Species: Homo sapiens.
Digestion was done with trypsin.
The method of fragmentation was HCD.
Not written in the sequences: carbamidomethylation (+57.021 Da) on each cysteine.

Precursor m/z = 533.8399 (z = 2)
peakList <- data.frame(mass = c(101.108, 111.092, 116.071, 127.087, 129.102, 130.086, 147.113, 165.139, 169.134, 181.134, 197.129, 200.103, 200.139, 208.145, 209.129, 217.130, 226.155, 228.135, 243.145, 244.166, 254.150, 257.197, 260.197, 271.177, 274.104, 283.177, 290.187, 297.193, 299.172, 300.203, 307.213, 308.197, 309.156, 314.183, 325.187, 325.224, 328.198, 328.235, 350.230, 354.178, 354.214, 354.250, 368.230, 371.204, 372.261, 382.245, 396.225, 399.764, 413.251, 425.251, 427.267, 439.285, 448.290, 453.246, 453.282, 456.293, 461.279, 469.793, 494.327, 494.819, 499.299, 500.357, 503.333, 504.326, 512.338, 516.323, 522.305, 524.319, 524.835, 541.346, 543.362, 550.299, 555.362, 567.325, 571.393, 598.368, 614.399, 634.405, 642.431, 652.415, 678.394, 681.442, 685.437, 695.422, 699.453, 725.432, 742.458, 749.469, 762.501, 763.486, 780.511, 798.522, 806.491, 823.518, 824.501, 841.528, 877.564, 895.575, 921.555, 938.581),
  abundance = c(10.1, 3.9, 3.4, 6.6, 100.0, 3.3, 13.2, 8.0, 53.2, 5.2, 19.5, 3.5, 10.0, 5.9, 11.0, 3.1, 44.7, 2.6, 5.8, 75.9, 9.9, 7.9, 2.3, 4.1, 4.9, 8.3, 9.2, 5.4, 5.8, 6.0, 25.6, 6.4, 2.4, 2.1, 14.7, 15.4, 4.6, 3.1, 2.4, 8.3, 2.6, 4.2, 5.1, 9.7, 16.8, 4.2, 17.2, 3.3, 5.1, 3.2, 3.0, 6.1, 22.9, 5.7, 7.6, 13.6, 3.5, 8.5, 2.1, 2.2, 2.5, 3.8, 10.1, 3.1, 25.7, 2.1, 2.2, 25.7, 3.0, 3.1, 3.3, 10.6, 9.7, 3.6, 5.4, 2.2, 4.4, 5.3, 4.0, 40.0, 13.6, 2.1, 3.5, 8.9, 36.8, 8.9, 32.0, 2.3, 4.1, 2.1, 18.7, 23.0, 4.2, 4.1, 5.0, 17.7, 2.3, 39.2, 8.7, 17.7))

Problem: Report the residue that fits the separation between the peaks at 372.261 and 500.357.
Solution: A gap of 128.096 fits lysine (K), residue mass 128.095.

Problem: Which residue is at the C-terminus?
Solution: K, lysine.

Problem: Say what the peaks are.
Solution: imm. K (101.108) | y1-H2O (129.102) | y1-NH3 (130.086) | y1 (147.113) | int GAA (200.103) | y2-H2O (226.155) | int VGA (228.135) | y2 (244.166) | int PVG (254.150) | int AAK (271.177) | int VGAA (299.172) | int PVGA (325.187) | int GAAK (328.198) | int AKK (328.235) | y7++ (350.230) | y3-H2O (354.250) | b3 (368.230) | y3 (372.261) | int PVGAA (396.225) | y8++ (399.764) | b4 (425.251) | y9++ (448.290) | y4 (500.357) | int PVGAAK (524.319) | prec-H2O++ (524.835) | b6-NH3 (550.299) | b6 (567.325) | y5 (571.393) | y6 (642.431) | b7-NH3 (678.394) | b7 (695.422) | y7 (699.453) | y8 (798.522) | b8-NH3 (806.491) | b8 (823.518) | y9 (895.575)

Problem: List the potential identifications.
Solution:
* (carb)-KPVGAAKKPK | 0.98

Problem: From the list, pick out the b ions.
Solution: b3, b4, b6, b7 and b8.

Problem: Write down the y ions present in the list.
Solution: y1, y2, y3, y4, y5, y6, y7, y8 and y9.

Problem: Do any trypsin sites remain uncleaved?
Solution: Missed sites: 1, after K7.